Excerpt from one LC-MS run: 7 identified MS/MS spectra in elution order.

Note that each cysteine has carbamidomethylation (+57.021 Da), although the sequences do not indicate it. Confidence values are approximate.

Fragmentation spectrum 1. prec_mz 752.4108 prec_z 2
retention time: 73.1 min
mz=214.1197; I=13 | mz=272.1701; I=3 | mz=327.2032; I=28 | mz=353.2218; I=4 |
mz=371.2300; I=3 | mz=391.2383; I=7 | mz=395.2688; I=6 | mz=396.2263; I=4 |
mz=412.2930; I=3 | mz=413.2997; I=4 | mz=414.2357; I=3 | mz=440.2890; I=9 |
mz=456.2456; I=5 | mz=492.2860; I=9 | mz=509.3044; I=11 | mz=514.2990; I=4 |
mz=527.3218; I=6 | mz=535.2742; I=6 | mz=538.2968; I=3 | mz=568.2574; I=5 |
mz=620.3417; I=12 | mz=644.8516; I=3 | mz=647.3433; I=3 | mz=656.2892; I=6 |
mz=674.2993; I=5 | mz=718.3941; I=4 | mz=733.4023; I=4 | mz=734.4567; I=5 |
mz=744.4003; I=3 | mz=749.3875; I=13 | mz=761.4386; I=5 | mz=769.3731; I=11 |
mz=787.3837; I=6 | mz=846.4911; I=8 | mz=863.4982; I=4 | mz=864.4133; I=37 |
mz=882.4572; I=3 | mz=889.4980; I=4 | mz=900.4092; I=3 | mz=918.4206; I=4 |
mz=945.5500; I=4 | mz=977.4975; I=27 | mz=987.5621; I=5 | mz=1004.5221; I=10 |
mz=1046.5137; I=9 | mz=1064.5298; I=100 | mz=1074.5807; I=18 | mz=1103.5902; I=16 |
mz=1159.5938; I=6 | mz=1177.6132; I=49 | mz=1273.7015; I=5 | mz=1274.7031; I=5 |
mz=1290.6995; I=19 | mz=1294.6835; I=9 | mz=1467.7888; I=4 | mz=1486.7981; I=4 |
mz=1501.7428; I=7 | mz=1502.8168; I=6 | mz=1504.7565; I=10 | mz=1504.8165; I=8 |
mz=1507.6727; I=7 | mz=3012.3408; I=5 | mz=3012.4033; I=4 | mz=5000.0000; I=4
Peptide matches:
1) VNILSLDEQTLMK, 99%
Precursor neutral mass: 1502.807 Da
Ions assigned: y3+ (391.2383); y4+ (492.2860); y5+ (620.3417); y6+ (749.3875); y7+ (864.4133); y8+ (977.4975); y9+ (1064.5298); y10+ (1177.6132); y11+ (1290.6995); b2+ (214.1197); b3+ (327.2032); b4+ (440.2890); b5+ (527.3218); y9-H2O+ (1046.5137); b5-H2O+ (509.3044); a4+ (412.2930)

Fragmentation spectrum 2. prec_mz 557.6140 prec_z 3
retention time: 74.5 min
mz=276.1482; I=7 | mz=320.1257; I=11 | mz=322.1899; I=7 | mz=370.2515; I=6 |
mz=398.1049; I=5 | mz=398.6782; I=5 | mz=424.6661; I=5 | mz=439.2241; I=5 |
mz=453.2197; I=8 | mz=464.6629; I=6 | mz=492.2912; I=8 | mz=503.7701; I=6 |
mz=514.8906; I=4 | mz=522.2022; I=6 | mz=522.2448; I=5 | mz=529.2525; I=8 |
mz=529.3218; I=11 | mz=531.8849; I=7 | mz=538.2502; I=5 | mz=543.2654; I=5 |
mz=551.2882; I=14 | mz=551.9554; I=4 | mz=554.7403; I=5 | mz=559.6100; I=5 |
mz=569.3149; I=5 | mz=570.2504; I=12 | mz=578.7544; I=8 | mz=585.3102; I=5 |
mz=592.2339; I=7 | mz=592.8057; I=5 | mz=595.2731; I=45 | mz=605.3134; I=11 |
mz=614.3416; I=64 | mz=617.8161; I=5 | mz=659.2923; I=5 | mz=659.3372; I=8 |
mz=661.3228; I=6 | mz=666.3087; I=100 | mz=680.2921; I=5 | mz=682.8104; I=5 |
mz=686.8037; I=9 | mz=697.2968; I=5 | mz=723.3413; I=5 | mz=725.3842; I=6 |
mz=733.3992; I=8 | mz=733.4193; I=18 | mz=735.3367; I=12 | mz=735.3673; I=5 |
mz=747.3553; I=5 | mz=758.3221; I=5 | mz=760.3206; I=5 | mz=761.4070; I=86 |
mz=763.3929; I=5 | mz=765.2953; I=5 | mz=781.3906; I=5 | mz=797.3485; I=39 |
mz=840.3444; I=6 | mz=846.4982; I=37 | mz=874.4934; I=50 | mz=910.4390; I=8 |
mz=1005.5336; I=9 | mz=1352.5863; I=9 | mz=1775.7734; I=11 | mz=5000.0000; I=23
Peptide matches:
1) RPFGVGFLMAGFDEK, 90%
Precursor neutral mass: 1669.820 Da
Ions assigned: y4+ (538.2502); y5+ (595.2731); y6+ (666.3087); y7+ (797.3485); y8+ (910.4390); y9++ (529.2525); b6+ (614.3416); b7+ (761.4070); b8+ (874.4934); b9+ (1005.5336); a7+ (733.4193); a8+ (846.4982); GFD internal (320.1257)

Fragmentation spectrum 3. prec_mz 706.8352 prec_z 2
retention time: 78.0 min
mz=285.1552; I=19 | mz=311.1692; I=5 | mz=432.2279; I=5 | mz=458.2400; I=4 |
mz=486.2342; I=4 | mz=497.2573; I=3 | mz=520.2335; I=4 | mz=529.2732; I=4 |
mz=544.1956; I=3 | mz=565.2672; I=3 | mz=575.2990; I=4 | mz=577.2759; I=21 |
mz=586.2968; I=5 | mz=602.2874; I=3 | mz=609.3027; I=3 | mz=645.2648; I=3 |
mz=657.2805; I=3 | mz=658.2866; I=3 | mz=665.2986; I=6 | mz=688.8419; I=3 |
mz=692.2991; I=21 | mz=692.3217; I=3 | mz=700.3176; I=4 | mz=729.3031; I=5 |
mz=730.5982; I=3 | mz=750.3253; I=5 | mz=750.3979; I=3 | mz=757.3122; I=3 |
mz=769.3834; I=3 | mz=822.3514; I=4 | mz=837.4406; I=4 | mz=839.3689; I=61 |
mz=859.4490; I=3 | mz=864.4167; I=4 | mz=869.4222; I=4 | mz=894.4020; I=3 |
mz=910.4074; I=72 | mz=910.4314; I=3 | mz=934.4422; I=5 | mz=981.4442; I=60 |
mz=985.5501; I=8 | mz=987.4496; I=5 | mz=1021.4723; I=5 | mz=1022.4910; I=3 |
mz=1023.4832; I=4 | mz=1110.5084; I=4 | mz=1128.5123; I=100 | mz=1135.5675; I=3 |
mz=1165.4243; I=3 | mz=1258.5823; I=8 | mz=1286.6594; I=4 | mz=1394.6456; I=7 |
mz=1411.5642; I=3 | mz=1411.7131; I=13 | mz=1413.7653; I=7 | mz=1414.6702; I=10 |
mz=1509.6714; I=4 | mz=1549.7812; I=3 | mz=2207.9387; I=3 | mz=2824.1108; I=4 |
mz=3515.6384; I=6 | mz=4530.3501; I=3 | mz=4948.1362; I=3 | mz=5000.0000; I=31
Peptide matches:
1) NGIFAAFESWDR, 90%
Precursor neutral mass: 1411.656 Da
Ions assigned: y5+ (692.2991); y6+ (839.3689); y7+ (910.4074); y8+ (981.4442); y9+ (1128.5123); b3+ (285.1552); b4+ (432.2279); y9-H2O+ (1110.5084); b5-NH3+ (486.2342)
Likely interfering peptide: HNQMESIFLSAIDMYGHK, 3+, precursor 707.67. Ions: y6+ (750.3253); y8+ (934.4422); y9+ (1021.4723); b11+ (1258.5823)

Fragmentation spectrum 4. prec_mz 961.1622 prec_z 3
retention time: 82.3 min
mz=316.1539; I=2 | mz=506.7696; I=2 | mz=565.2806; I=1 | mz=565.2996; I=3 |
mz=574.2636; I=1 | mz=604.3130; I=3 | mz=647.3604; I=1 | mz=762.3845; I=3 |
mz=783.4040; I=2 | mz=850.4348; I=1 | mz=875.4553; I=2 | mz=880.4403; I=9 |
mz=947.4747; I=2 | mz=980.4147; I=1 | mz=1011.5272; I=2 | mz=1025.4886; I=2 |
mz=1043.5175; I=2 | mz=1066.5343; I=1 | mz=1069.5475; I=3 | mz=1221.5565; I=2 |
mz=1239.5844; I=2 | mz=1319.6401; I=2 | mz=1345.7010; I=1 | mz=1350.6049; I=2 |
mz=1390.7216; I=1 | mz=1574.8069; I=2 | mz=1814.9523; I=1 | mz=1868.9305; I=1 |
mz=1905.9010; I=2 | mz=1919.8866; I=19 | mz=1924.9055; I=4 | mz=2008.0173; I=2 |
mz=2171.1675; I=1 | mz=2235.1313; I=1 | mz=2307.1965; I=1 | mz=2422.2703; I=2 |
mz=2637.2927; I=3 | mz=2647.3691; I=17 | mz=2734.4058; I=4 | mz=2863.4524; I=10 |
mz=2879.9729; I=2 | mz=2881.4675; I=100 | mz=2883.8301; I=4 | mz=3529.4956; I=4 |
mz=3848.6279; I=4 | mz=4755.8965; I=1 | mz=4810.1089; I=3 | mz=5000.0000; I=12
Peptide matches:
1) FSPQNHELIQLTQYLGHIDCLQVK, 99%
Precursor neutral mass: 2880.465 Da
Ions assigned: y5+ (647.3604); y6+ (762.3845); y8++ (506.7696); y9+ (1069.5475); y11+ (1345.7010); y13+ (1574.8069); y18+ (2171.1675); y20+ (2422.2703); y22+ (2647.3691); y23+ (2734.4058); b5+ (574.2636); b9+ (1066.5343); b14++ (850.4348); b19+ (2235.1313); b12-H2O+ (1390.7216); precursor+ (2881.4675)

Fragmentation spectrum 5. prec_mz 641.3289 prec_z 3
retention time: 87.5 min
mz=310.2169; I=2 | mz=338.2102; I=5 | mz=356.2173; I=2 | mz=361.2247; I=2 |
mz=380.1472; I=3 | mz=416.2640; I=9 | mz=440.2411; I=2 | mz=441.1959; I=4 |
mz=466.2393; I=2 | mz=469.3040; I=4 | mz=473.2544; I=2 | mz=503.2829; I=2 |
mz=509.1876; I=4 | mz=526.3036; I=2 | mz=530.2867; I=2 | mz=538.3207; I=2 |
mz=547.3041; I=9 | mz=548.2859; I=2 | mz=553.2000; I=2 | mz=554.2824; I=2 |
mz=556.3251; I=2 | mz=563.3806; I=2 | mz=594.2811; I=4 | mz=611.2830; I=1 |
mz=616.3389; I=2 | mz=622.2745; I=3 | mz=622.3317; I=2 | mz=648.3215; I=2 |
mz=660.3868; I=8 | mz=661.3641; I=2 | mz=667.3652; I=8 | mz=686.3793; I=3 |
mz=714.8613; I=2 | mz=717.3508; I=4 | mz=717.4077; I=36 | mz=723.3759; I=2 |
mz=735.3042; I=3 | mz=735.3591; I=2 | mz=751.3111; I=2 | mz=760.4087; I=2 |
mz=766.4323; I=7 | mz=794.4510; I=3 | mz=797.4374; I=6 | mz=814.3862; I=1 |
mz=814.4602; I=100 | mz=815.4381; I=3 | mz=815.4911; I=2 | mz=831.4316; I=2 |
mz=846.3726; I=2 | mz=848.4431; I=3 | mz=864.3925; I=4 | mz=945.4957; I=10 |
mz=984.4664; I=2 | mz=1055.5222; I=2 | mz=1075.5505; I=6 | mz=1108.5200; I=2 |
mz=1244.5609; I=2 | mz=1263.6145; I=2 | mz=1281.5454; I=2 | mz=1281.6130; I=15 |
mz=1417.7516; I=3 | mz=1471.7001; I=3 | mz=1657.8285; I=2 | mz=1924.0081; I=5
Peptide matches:
1) EIILAEYEM(ox)PGLMQLR, 90%
Precursor neutral mass: 1920.965 Da
Ions assigned: y3+ (416.2640); y4+ (547.3041); y5+ (660.3868); y6+ (717.4077); y7+ (814.4602); b3+ (356.2173); b4+ (469.3040); b9+ (1108.5200); y7-NH3+ (797.4374); y14-H2O++ (831.4316); b3-H2O+ (338.2102)

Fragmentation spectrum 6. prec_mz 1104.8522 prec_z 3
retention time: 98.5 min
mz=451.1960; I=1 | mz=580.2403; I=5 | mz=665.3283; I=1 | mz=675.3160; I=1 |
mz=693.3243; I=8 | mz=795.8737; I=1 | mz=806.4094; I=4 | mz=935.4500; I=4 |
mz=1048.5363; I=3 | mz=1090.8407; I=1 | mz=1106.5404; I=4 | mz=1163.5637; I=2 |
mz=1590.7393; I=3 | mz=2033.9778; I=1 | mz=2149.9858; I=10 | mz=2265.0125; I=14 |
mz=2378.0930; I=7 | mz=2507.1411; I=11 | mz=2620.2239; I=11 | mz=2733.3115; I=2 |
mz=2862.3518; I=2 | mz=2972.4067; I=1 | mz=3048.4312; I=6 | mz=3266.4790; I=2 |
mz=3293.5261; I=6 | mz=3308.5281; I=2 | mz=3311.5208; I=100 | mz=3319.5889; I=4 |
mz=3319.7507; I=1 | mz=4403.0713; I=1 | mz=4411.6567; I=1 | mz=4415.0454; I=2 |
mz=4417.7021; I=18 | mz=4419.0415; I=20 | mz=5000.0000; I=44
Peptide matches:
1) TYWEIIELDPFWEPQTEEEFLHFGEK, 90%
Precursor neutral mass: 3311.535 Da
Ions assigned: y13+ (1590.7393); y13++ (795.8737); y17+ (2149.9858); y18+ (2265.0125); y19+ (2378.0930); y20+ (2507.1411); y21+ (2620.2239); y22+ (2733.3115); y23+ (2862.3518); y24+ (3048.4312); b3+ (451.1960); b4+ (580.2403); b5+ (693.3243); b6+ (806.4094); b7+ (935.4500); b8+ (1048.5363); b9+ (1163.5637); b5-H2O+ (675.3160); a5+ (665.3283)

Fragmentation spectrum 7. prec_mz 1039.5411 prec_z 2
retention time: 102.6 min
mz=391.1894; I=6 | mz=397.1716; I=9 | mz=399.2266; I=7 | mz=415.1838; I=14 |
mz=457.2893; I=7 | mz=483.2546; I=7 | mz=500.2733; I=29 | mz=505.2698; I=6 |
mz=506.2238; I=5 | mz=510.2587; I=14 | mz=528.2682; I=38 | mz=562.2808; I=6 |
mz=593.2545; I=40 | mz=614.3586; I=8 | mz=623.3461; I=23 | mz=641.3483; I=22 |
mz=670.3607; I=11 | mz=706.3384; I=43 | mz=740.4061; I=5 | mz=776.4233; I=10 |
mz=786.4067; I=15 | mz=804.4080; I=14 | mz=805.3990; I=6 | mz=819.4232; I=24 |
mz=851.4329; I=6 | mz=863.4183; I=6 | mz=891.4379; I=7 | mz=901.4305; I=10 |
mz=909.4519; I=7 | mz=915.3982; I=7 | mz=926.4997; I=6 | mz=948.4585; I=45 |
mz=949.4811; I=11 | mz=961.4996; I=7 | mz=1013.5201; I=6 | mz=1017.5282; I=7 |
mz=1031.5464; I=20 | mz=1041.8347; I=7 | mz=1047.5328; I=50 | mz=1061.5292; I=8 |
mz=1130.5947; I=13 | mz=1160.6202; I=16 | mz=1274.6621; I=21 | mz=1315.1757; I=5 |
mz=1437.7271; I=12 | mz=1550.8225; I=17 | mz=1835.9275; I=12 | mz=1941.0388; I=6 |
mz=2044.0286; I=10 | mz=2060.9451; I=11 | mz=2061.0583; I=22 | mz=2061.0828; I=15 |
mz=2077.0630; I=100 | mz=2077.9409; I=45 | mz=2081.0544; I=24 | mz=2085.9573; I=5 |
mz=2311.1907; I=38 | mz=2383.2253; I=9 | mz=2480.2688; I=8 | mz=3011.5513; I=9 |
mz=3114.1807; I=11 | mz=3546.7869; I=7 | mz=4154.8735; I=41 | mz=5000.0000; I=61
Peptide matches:
1) ELDGILYNLVEILSDDTR, 99%
Precursor neutral mass: 2077.068 Da
Ions assigned: y3+ (391.1894); y4+ (506.2238); y5+ (593.2545); y6+ (706.3384); y7+ (819.4232); y8+ (948.4585); y9+ (1047.5328); y10+ (1160.6202); y11+ (1274.6621); y12+ (1437.7271); y13+ (1550.8225); y16+ (1835.9275); b4+ (415.1838); b5+ (528.2682); b6+ (641.3483); b7+ (804.4080); b9+ (1031.5464); b4-H2O+ (397.1716); b5-H2O+ (510.2587); b6-H2O+ (623.3461); b7-H2O+ (786.4067); b8-NH3+ (901.4305); b9-H2O+ (1013.5201); a5+ (500.2733); a7+ (776.4233); LDGI internal (399.2266)

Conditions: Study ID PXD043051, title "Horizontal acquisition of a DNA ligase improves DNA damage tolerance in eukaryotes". Derived from Adineta vaga. The sample: material: whole animal soluble protein extract. The digest was prepared with trypsin. The instrument was timsTOF Pro.